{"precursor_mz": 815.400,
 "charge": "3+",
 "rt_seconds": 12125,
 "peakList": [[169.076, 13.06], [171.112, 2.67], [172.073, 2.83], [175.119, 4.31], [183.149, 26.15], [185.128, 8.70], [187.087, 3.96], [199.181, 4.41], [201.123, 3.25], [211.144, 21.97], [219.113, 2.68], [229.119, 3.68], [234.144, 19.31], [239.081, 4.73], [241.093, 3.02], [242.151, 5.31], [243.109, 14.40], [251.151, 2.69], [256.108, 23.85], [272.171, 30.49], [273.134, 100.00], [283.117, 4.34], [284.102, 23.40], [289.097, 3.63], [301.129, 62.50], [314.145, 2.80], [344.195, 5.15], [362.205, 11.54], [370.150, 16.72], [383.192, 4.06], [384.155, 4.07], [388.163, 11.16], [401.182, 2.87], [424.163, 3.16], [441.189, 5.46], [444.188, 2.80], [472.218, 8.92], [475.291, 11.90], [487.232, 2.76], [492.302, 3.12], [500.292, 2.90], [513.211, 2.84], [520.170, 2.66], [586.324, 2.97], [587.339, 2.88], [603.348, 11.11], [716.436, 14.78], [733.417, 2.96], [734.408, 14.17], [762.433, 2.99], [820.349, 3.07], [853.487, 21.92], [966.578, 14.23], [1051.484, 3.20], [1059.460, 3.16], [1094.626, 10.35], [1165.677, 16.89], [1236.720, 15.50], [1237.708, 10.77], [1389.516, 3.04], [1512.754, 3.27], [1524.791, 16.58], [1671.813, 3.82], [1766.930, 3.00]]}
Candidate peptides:
#1 NWSAAGN[Deamidated]AFC[Carbamidomethyl]QAAQLHLQLQSK (50%)
#2 NWSAAGNAFC[Carbamidomethyl]QAAQLHLQLQSK as its M+1 isotope (40%)
#3 NWSAAGNAFC[Carbamidomethyl]Q[Deamidated]AAQLHLQLQSK (5%)
From protein: Alpha-soluble NSF attachment protein (NAPA, P54920)
Residues: 57-78
Observed mass: 2443.178 Da
Fragment ions (top candidate): 219.11: internal-AF, 234.14: y2, 242.15: internal-QL, 251.15: internal-LH, 273.13: a2, 283.12: b2-18, 284.10: b2-17, 289.10: internal-C[Carbamidomethyl]Q, 301.13: b2, 344.20: y3-18, 362.21: y3, 370.15: b3-18, 388.16: b3, 441.19: b4-18, 475.29: y4, 513.21: b5-17, 586.32: y5-17, 603.35: y5, 716.44: y6, 853.49: y7, 966.58: y8, 1094.63: y9, 1165.68: y10, 1236.72: y11, 1524.79: y13

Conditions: Sample organism: Homo sapiens. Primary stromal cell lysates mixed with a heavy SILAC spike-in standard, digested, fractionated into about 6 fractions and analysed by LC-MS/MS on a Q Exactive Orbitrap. Sample details: material: eutopic endometrial stromal cells; method: SILAC spike-in standard, Q Exactive LC-MS/MS. The protein sample was treated with trypsin for digestion. MS/MS fragmentation: HCD.